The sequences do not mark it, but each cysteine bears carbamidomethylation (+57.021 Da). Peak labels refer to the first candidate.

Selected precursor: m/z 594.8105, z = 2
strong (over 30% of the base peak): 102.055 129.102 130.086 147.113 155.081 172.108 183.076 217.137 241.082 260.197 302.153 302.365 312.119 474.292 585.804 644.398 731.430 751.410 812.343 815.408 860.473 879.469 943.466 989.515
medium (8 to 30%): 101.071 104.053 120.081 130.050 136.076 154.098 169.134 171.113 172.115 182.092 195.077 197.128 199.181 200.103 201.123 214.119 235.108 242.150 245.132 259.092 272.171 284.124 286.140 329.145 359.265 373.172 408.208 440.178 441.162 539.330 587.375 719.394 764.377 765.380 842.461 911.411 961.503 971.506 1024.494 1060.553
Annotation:
- 147.113: y1
- 260.197: y2
- 359.265: y3
- 474.292: y4
- 587.375: y5
- 644.398: y6
- 731.430: y7
- 860.473: y8
- 989.515: y9
- 1060.553: y10
- 200.103: b2
- 329.145: b3
- 129.102: y1-H2O
- 130.086: y1-NH3
- 842.461: y8-H2O
- 971.506: y9-H2O
- 182.092: b2-H2O
- 183.076: b2-NH3
- 312.119: b3-NH3
- 440.178: b4-H2O
- 441.162: b4-NH3
- 812.343: b8-H2O
- 911.411: b9-H2O
- 1024.494: b10-H2O
- 101.071: a1
- 172.108: a2
- 585.804: precursor-H2O++
- 171.113: GL internal
- 241.082: EE-H2O internal
- 259.092: EE internal
- 286.140: GLD internal
- 373.172: SGLD internal
- 102.055: imm. E
Peptide: QAEESGLDVLK
Conf.: high
Runners-up: nothing close
PTMs: none
Chemical formula: C50H85N13O20
Theoretical neutral mass: 1187.6034 Da
Error: +2.6 ppm
Intensity explained: 59%
Cleavages seen: 10 of 10
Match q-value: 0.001
Observed mass: 1187.606 Da
Order taken from the database: none

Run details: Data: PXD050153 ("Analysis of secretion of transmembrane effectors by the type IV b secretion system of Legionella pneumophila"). The sample was taken from Legionella pneumophila. Enzyme used for proteolysis: trypsin. The peptide ions were fragmented by HCD; the mass spectrometer was Q Exactive.